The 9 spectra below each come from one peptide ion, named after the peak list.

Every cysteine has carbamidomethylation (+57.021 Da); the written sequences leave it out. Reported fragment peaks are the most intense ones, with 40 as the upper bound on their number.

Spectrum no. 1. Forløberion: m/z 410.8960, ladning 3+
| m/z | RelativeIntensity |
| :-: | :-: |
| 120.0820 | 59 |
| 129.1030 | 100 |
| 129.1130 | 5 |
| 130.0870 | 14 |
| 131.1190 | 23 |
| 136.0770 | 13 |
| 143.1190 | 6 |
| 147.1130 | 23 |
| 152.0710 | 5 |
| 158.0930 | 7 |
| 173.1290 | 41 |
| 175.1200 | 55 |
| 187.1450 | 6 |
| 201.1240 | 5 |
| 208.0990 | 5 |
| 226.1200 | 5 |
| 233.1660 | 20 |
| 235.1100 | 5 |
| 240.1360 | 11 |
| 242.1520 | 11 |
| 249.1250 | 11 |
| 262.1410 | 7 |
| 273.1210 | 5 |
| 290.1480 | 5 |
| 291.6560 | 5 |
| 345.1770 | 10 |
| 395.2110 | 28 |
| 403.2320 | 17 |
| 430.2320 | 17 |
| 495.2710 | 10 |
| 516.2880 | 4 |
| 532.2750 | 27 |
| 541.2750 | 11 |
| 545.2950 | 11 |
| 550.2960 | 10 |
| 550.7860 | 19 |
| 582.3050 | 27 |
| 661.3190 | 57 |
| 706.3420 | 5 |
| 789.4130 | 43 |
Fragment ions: [(175.1200, "y1"), (290.1480, "y2"), (403.2320, "y3"), (532.2750, "y4"), (661.3190, "y5"), (789.4130, "y6"), (395.2110, "y6 2+"), (495.2710, "y8 2+"), (242.1520, "b2"), (158.0930, "y1-NH3"), (273.1210, "y2-NH3"), (550.2960, "y9-H2O 2+"), (550.7860, "y9-NH3 2+"), (129.1130, "immonium R")]
Call: LQSIKEEIDR [very high]

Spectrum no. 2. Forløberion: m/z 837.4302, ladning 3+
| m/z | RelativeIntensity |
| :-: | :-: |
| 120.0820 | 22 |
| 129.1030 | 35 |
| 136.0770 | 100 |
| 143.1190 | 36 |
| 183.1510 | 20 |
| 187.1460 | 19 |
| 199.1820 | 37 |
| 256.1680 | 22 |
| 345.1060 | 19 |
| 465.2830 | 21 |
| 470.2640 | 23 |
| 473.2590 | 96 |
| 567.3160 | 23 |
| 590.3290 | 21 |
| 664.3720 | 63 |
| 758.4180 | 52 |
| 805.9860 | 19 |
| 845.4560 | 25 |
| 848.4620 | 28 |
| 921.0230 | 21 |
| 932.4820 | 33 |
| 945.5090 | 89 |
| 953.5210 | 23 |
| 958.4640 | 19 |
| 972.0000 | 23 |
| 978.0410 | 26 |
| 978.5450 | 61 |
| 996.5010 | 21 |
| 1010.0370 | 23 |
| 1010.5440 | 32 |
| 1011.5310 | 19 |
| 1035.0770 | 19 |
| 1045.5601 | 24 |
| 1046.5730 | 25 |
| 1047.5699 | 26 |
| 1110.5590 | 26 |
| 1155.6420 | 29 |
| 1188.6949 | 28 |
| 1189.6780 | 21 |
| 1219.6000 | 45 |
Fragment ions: [(470.2640, "y4"), (567.3160, "y5"), (664.3720, "y6"), (848.4620, "y8"), (945.5090, "y9"), (473.2590, "y9 2+"), (1155.6420, "y11"), (958.4640, "b10"), (1045.5601, "y20-NH3 2+"), (129.1030, "a2"), (136.0770, "immonium Y")]
Call: VGSCIDGIGVYYAPLPPSPPPPEK [high]

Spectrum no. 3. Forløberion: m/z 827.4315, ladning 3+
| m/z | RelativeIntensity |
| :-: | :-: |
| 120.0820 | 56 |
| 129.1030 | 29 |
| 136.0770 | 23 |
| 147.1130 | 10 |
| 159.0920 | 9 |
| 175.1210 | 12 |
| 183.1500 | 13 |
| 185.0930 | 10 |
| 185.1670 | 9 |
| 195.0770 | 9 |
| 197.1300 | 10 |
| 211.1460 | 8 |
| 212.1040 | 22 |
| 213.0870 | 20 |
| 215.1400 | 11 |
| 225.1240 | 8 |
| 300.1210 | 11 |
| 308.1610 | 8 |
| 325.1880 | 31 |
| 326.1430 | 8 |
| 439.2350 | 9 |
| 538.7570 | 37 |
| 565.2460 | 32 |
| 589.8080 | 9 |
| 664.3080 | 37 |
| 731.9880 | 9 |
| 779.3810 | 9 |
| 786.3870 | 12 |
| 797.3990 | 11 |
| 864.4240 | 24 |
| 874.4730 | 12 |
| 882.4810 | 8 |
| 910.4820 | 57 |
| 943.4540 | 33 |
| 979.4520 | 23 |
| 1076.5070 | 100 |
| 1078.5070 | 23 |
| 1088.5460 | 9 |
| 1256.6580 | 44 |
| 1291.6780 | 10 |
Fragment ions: [(147.1130, "y1"), (565.2460, "y5"), (664.3080, "y6"), (864.4240, "y8"), (979.4520, "y9"), (1076.5070, "y10"), (538.7570, "y10 2+"), (212.1040, "b2"), (325.1880, "b3"), (797.3990, "b7"), (910.4820, "b8"), (589.8080, "b11 2+"), (1291.6780, "b12"), (129.1030, "y1-H2O"), (195.0770, "b2-NH3"), (308.1610, "b3-NH3"), (779.3810, "b7-H2O"), (882.4810, "a8"), (183.1500, "int. PL-CO"), (185.0930, "int. PD-CO"), (211.1460, "int. PL"), (213.0870, "int. PD"), (300.1210, "int. PDS"), (120.0820, "immonium F")]
Call: NPLFSTHIPNGLLPDSIVNSGCK [very high]

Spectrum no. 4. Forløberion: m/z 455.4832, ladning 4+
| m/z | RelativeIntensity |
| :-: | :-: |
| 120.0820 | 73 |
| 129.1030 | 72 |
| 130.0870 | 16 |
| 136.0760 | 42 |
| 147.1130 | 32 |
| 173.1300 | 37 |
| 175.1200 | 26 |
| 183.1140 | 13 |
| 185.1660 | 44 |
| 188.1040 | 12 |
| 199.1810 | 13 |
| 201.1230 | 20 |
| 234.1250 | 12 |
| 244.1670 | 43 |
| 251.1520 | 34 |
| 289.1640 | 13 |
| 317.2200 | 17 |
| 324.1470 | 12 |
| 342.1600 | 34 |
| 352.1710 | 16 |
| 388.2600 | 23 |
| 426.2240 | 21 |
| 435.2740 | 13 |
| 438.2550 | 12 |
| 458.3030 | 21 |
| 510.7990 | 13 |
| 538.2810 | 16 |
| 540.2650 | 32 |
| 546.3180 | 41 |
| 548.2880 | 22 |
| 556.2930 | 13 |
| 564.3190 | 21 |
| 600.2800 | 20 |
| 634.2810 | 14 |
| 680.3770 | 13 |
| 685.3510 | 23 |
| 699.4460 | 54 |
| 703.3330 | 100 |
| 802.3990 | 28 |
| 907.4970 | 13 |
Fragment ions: [(175.1200, "y1"), (289.1640, "y2"), (426.2240, "y3"), (540.2650, "y4"), (703.3330, "y5"), (352.1710, "y5 2+"), (802.3990, "y6"), (342.1600, "b3"), (556.2930, "b5"), (324.1470, "b3-H2O"), (538.2810, "b5-H2O"), (685.3510, "b6-H2O"), (173.1300, "int. TV-CO"), (183.1140, "int. TV-H2O"), (201.1230, "int. TV"), (251.1520, "int. HI"), (120.0820, "immonium F"), (136.0760, "immonium Y")]
Call: GFHITFVNTVYNHNR [very high]

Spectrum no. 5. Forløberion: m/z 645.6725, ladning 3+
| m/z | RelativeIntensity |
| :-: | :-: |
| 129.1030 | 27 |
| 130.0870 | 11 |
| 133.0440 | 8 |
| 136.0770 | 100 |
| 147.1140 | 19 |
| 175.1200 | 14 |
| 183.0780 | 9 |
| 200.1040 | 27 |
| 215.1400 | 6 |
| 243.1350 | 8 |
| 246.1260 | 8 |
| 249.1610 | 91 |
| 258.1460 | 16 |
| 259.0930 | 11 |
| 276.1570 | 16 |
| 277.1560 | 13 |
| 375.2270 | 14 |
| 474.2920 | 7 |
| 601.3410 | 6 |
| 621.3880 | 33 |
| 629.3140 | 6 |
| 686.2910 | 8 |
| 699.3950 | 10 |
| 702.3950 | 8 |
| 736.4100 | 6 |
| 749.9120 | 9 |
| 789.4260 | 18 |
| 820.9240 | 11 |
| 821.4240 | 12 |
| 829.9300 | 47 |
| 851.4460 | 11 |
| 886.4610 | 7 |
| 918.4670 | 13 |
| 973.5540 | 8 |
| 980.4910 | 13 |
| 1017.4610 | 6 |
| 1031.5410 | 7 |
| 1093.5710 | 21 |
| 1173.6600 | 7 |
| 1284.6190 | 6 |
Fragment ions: [(147.1140, "y1"), (276.1570, "y2"), (375.2270, "y3"), (474.2920, "y4"), (973.5540, "y8"), (1173.6600, "y10"), (699.3950, "y12 2+"), (749.9120, "y13 2+"), (829.9300, "y14 2+"), (886.4610, "y15 2+"), (277.1560, "b2"), (129.1030, "y1-H2O"), (130.0870, "y1-NH3"), (258.1460, "y2-H2O"), (820.9240, "y14-H2O 2+"), (821.4240, "b14-H2O 2+"), (249.1610, "a2"), (215.1400, "int. EI-CO"), (243.1350, "int. EI"), (259.0930, "int. EE"), (133.0440, "immonium C(cam)"), (136.0770, "immonium Y")]
Call: YICTSHTVKEEIVVEK [very high]

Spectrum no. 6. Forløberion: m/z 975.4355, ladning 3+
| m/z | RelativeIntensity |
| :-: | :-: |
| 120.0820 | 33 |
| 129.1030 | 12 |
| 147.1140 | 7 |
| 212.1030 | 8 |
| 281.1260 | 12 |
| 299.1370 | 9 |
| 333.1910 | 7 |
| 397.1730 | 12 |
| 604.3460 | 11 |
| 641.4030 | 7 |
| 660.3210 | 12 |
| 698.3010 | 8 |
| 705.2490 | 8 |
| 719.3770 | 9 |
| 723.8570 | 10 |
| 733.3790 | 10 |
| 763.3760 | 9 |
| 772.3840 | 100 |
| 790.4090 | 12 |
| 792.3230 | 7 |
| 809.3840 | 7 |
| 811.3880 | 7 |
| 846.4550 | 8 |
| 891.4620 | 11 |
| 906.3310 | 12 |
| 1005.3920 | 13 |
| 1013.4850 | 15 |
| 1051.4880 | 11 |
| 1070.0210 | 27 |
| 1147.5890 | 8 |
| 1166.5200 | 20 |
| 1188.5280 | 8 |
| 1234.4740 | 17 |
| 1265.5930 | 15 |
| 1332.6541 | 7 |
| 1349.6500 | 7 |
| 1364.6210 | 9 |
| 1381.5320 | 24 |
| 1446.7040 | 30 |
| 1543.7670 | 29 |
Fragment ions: [(147.1140, "y1"), (733.3790, "y6"), (846.4550, "y7"), (1147.5890, "y10"), (1349.6500, "y12"), (1446.7040, "y13"), (723.8570, "y13 2+"), (1543.7670, "y14"), (772.3840, "y14 2+"), (705.2490, "b5"), (906.3310, "b7"), (1005.3920, "b8"), (1234.4740, "b10"), (1381.5320, "b11"), (129.1030, "y1-H2O"), (763.3760, "y14-H2O 2+"), (397.1730, "int. PPSD"), (120.0820, "immonium F")]
Call: EHMCFSNVNDFPPSDTAELTEENLK [high]

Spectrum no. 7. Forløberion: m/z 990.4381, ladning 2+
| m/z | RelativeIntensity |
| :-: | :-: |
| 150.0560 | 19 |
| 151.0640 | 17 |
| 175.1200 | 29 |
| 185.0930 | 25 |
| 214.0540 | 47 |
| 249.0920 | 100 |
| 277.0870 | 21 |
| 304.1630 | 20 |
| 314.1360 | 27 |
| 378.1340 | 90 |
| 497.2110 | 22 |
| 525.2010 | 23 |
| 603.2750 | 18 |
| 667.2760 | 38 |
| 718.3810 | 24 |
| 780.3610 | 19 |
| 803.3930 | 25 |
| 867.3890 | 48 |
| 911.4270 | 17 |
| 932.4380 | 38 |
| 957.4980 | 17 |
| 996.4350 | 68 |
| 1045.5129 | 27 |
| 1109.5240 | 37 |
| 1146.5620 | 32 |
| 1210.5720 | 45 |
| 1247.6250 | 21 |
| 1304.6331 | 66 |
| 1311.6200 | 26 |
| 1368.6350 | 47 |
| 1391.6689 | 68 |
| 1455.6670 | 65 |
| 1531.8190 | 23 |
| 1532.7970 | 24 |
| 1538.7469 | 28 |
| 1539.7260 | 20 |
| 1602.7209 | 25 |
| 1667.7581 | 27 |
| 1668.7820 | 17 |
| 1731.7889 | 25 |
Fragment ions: [(175.1200, "y1"), (304.1630, "y2"), (667.2760, "y5"), (780.3610, "y6"), (867.3890, "y7"), (996.4350, "y8"), (1109.5240, "y9"), (1210.5720, "y10"), (1311.6200, "y11"), (1368.6350, "y12"), (1455.6670, "y13"), (1602.7209, "y14"), (1731.7889, "y15"), (249.0920, "b2"), (378.1340, "b3"), (525.2010, "b4"), (603.2750, "y5-CH4SO"), (803.3930, "y7-CH4SO"), (932.4380, "y8-CH4SO"), (1146.5620, "y10-CH4SO"), (1247.6250, "y11-CH4SO"), (1304.6331, "y12-CH4SO"), (1391.6689, "y13-CH4SO"), (1538.7469, "y14-CH4SO"), (185.0930, "b2-CH4SO"), (314.1360, "b3-CH4SO"), (497.2110, "a4"), (277.0870, "int. M[+15.9949]E")]
Call: TM[+15.9949]EFSGTTIESLSM[+15.9949]EER [very high]

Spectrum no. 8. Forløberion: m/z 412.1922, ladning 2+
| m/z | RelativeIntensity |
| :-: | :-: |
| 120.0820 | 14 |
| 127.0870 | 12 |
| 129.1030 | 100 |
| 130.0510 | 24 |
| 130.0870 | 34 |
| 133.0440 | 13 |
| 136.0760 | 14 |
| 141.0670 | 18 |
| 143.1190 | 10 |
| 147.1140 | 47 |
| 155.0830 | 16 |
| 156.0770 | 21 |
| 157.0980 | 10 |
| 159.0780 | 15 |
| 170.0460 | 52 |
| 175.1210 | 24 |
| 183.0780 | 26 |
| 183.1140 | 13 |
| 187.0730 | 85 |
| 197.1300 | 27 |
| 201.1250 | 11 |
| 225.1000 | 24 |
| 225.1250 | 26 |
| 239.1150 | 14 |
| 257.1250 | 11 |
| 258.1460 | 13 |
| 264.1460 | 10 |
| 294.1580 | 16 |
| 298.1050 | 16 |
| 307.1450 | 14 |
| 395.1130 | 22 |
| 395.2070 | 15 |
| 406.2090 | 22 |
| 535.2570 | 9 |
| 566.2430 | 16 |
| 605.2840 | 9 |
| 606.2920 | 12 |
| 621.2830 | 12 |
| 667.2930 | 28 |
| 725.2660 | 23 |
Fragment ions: [(175.1210, "y1"), (406.2090, "y4"), (566.2430, "y5"), (667.2930, "y6"), (157.0980, "b2"), (258.1460, "b3"), (129.1030, "a2"), (133.0440, "immonium C(cam)")]
Call: GVTCSGSR [very high]

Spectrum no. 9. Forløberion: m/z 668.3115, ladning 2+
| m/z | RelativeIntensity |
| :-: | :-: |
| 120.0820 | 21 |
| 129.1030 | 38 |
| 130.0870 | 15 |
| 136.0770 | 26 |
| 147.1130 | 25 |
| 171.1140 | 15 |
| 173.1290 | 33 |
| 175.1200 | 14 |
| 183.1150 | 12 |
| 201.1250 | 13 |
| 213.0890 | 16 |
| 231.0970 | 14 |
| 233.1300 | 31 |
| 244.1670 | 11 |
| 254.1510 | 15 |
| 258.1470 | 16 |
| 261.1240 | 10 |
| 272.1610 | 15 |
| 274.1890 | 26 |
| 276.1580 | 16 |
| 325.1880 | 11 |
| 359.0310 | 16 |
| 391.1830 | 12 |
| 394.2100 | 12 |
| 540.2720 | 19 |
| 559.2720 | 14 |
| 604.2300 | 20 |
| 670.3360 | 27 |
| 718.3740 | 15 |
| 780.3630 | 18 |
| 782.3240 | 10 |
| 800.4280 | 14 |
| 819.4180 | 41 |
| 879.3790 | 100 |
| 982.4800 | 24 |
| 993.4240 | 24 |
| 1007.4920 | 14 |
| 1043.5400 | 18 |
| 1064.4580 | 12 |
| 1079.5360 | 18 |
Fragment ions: [(147.1130, "y1"), (276.1580, "y2"), (391.1830, "y3"), (782.3240, "y6"), (879.3790, "y7"), (993.4240, "y8"), (1064.4580, "y9"), (171.1140, "b2"), (272.1610, "b3"), (129.1030, "y1-H2O"), (130.0870, "y1-NH3"), (258.1470, "y2-H2O"), (254.1510, "b3-H2O"), (325.1880, "b4-H2O"), (244.1670, "a3"), (604.2300, "int. PDFED"), (120.0820, "immonium F")]
Call: LGTANPDFEDEK [very high]

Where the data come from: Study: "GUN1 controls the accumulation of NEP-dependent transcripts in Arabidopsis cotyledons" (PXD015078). Sample source (organism): Arabidopsis thaliana. Enzyme used for proteolysis: trypsin. MS/MS acquired on Q Exactive.